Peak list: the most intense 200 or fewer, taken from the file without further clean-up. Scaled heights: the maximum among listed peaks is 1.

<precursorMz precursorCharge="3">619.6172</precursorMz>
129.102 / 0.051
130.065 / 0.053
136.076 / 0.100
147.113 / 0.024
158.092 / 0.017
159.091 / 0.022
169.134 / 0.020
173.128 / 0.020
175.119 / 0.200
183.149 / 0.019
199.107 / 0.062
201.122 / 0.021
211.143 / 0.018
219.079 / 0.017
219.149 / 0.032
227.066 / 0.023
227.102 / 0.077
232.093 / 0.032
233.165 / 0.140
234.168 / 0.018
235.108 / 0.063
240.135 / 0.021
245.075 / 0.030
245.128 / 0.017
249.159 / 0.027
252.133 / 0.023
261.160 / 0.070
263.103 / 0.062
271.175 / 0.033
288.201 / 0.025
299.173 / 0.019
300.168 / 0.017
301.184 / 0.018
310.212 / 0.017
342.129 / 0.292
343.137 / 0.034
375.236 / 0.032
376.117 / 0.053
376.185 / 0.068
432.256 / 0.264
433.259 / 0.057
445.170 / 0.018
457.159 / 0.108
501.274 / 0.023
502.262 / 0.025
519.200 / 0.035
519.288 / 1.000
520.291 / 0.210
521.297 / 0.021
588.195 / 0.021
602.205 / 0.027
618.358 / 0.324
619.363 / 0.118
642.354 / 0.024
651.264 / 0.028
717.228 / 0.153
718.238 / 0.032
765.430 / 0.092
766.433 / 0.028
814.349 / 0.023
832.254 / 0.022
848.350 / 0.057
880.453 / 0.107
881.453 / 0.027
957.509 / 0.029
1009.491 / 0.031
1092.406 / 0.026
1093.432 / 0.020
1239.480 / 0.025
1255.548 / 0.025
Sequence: LFDPEDMEDFVSGSLR, 99%
Calculated monoisotopic mass: 1855.8298 Da | Explained intensity: 71% | Cleavages seen: 12 of 15 | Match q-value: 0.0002 | Protein match: Uncharacterized protein (DPMN_178346, A0A9D4EF11) | Organism: Dreissena polymorpha | Neutral mass: 1855.830 Da | Order not shown by the fragments: L1-F2, P4-E5, D6-M7
Fragment matches:
ion	m/z
y1-NH3	158.092
internal-SL-CO	173.128
y1	175.119
internal-PE-CO	199.107
internal-SL	201.122
internal-ED-H2O	227.066
internal-PE	227.102
internal-SGS	232.093
a2	233.165
a2 iso1	234.168
internal-FD-CO	235.108
internal-ED	245.075
b2	261.160
internal-FD	263.103
y2-NH3	271.175
y2	288.201
internal-DPE	342.129
y3	375.236
internal-EDM	376.117
b3	376.185
y4	432.256
y4 iso1	433.259
internal-DPED	457.159
y5-H2O	501.274
y5-NH3	502.262
y5	519.288
y5 iso1	520.291
y5 iso2	521.297
y7	765.430
y7 iso1	766.433
b7	848.350
y8	880.453
y8 iso1	881.453
y9	1009.491
b9	1092.406
b10	1239.480
y11	1255.548

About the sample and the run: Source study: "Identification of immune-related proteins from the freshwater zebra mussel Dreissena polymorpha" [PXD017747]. The sample material stems from Dreissena polymorpha. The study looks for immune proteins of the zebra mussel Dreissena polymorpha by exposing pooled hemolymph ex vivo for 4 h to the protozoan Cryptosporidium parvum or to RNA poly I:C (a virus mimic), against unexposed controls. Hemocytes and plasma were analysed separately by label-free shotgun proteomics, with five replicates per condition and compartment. Proteins were subjected to digestion with trypsin. MS/MS acquired on Q Exactive HF.